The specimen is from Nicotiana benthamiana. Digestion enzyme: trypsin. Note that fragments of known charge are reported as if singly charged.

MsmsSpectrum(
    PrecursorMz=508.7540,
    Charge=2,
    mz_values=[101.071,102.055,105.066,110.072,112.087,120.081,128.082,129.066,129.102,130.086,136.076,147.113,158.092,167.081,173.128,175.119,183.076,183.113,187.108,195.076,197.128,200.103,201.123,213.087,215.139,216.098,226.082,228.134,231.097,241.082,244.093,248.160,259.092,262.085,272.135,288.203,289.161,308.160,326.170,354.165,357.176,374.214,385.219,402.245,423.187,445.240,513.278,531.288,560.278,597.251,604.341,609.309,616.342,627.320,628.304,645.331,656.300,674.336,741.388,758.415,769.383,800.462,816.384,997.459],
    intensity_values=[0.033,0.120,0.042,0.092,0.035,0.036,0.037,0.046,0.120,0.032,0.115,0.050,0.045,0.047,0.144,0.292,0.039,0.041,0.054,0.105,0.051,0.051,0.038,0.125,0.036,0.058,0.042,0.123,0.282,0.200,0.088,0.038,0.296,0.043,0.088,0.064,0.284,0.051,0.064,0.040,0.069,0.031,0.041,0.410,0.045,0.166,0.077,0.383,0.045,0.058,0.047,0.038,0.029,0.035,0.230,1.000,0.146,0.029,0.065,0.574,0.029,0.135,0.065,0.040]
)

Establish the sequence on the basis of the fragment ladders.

At charge 2+, a precursor m/z of 508.7540 gives a neutral mass of 1015.493 Da.

The y ions, taken from the C-terminus, build up from water plus a proton (19.018):
y1 175.119: +156.101 = R
y2 289.161: +114.042 = N
y3 402.245: +113.084 = L/I
y4 531.288: +129.043 = E
y5 645.331: +114.043 = N
y6 758.415: +113.084 = L/I
What remains between the final y ion and the whole peptide (MH+)? 258.09 = perhaps E + E

The steps fix [258.09]LNELNR, where a mass stands for residues that they leave open. I and L are not distinguished.

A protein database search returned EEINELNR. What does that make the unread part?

258.09 = EE (calculated 258.085)
The whole peptide comes to 1015.493 Da, against 1015.493 measured.

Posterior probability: 0.99
Identified fragments:
y1+	175.119
y2+	289.161
y3+	402.245
y4+	531.288
y5+	645.331
y6+	758.415
b2+	259.092
y1-NH3+	158.092
y2-NH3+	272.135
y3-NH3+	385.219
y4-H2O+	513.278
y5-H2O+	627.320
y5-NH3+	628.304
y6-NH3+	741.388
b2-H2O+	241.082
b3-H2O+	354.165
b5-H2O+	597.251
a1+	102.055
a2+	231.097
internal NE-CO	216.098
internal NE-H2O	226.082
internal IN	228.134
internal NE	244.093
internal EIN	357.176
imm R-NH3	112.087